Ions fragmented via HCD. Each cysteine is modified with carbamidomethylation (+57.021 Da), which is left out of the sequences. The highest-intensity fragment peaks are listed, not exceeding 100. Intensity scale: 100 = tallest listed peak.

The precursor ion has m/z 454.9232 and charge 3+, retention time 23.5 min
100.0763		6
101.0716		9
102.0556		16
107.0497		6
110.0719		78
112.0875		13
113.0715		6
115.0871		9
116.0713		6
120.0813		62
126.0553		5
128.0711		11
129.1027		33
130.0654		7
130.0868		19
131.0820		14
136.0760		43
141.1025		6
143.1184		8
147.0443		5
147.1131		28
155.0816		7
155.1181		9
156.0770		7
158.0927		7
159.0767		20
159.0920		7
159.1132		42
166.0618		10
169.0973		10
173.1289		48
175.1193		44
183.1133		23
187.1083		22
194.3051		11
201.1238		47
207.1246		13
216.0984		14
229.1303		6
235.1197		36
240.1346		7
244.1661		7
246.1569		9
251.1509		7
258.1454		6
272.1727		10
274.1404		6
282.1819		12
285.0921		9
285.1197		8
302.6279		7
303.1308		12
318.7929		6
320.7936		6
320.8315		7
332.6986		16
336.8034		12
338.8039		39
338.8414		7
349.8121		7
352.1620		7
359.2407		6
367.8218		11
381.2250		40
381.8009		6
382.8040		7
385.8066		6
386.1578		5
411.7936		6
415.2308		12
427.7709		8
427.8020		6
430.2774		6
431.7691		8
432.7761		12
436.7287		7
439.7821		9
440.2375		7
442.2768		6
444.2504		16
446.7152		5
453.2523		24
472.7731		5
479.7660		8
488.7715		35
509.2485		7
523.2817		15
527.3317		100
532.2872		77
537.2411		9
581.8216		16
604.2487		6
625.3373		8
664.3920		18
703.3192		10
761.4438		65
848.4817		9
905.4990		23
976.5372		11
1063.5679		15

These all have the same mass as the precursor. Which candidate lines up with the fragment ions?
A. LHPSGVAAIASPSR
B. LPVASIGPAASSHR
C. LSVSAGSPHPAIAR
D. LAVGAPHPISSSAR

Option: C; peptide: LSVSAGSPHPAIAR. Matched b and y ions per candidate: 3 for A, 2 for B, 19 for C and 3 for D.

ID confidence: very strong, 99%
Interpreted peaks:
110.0719 imm H
112.0875 imm R-17
131.0820 int. SA-28
141.1025 int. PA-28
158.0927 y1-17
159.0767 int. SA
159.1132 int. SV-28
169.0973 int. PA
173.1289 a2
175.1193 y1
183.1133 b2-18
187.1083 int. SV
201.1238 b2
207.1246 int. PH-28
216.0984 int. SAG
229.1303 y2-17
235.1197 int. PH
240.1346 int. VSA-18
246.1569 y2
258.1454 int. VSA
274.1404 int. SVS
282.1819 b3-18
303.1308 int. SAGS
332.6986 y6^2
359.2407 y3
381.2250 y7^2
430.2774 y4
444.2504 y9-18^2
453.2523 y9^2
479.7660 y10-18^2
488.7715 y10^2
523.2817 y11-18^2
527.3317 y5
532.2872 y11^2
581.8216 y12^2
625.3373 y13^2
664.3920 y6
761.4438 y7
848.4817 y8
905.4990 y9
976.5372 y10
1063.5679 y11